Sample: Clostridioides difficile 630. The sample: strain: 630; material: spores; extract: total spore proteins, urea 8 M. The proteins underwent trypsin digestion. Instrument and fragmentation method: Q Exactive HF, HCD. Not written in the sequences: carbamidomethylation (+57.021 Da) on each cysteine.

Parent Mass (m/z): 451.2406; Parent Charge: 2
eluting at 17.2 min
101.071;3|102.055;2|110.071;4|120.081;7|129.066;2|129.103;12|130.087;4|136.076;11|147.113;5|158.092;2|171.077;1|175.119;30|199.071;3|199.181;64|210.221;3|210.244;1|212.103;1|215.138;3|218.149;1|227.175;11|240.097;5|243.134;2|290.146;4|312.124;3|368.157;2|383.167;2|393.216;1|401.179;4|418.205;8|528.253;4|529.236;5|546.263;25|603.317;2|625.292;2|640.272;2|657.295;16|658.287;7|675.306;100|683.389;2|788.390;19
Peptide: LIEQQDR
Assignment confidence: 99%
Could also be: none in contention
Molecular formula: C37H64N12O14 | Calculated mass: 900.4665 Da | Matched intensity: 78% | Cleavages seen: 6 of 6 | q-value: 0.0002 | Protein: Transcriptional regulator, DeoR family (Fatty acid and phospholipid biosynthesis regulator) (fapR, Q18B42) | Precursor neutral mass: 900.467 Da
Peaks accounted for: 175.119 (y1); 290.146 (y2); 418.205 (y3); 546.263 (y4); 675.306 (y5); 788.390 (y6); 227.175 (b2); 158.092 (y1-NH3); 401.179 (y3-NH3); 528.253 (y4-H2O); 529.236 (y4-NH3); 657.295 (y5-H2O); 199.181 (a2); 215.138 (internal IE-CO); 243.134 (internal IE); 101.071 (imm. Q); 102.055 (imm. E)